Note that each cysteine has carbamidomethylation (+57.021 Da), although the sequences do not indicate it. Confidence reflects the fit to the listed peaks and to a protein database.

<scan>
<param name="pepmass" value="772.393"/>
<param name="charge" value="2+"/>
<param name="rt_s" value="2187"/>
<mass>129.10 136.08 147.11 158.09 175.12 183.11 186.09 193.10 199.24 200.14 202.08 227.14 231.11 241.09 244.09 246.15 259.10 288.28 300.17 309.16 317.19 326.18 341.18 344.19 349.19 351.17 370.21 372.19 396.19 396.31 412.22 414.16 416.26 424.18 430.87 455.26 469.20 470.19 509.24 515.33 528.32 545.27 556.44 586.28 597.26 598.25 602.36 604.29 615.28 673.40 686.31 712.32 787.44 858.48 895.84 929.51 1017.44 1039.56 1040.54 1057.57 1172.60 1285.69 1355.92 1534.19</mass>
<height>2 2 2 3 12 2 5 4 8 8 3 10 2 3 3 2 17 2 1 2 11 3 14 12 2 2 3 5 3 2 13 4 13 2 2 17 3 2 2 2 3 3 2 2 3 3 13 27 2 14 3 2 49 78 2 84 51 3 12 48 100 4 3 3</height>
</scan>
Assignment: GSNIDQAANASVVAAR, confident
Formula: C62H106N22O24 | Theoretical neutral mass: 1542.7750 Da | Explained intensity: 71% | Backbone bonds with an ion: 13 of 15 | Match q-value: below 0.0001 | Source protein: LLGL domain-containing protein (A0A5K4F378) | Position in protein: 383-398 | Order not fixed by the main ion series: G1-N3
Identified fragments:
158.09 y1-NH3
175.12 y1
186.09 internal AN
202.08 internal SN
231.11 a3
241.09 b3-H2O
244.09 internal DQ
246.15 y2
259.10 b3
300.17 y3-NH3
317.19 y3
344.19 a4
372.19 b4
416.26 y4
469.20 b5-H2O
470.19 b5-NH3
515.33 y5
597.26 b6-H2O
598.25 b6-NH3
602.36 y6
615.28 b6
673.40 y7
686.31 b7
787.44 y8
858.48 y9
929.51 y10
1039.56 y11-H2O
1040.54 y11-NH3
1057.57 y11
1172.60 y12
1285.69 y13

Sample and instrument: The analysed material came from Schistosoma mansoni. The sample: material: esophageal fragment of adult worm; time: adult, 45 days after mouse infection. Digest: trypsin. Spectrometer: Q Exactive HF.